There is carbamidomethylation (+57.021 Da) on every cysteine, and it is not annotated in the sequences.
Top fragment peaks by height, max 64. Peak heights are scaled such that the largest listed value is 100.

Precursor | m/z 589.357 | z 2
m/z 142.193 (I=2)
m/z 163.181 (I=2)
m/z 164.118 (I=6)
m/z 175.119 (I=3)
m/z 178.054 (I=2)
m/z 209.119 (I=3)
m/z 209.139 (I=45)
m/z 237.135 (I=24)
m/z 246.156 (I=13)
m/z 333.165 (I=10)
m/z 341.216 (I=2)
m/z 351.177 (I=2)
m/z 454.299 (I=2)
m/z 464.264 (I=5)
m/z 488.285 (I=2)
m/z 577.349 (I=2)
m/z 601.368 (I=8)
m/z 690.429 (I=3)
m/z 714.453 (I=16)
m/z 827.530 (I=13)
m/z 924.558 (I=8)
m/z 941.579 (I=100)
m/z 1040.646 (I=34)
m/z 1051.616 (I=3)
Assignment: HVNLLLIEAR
Conf.: possible, 50%
Other possibilities: HVNLLLLEAR (possible, 50%)
Mass alone cannot separate the I and L versions.
Neutral mass: 1176.699 Da
Assignments, taking the likeliest candidate: 175.119 y1; 209.139 a2; 237.135 b2; 246.156 y2; 333.165 b3-H2O; 341.216 int. NLL; 351.177 b3; 454.299 int. NLLL; 464.264 b4; 488.285 y4; 577.349 b5; 601.368 y5; 690.429 b6; 714.453 y6; 827.530 y7; 924.558 y8-NH3; 941.579 y8; 1040.646 y9

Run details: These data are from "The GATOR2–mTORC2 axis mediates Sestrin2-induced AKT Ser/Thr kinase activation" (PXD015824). Organism: Homo sapiens. Proteins were subjected to digestion with trypsin. Instrument = Orbitrap Fusion; fragmentation = HCD.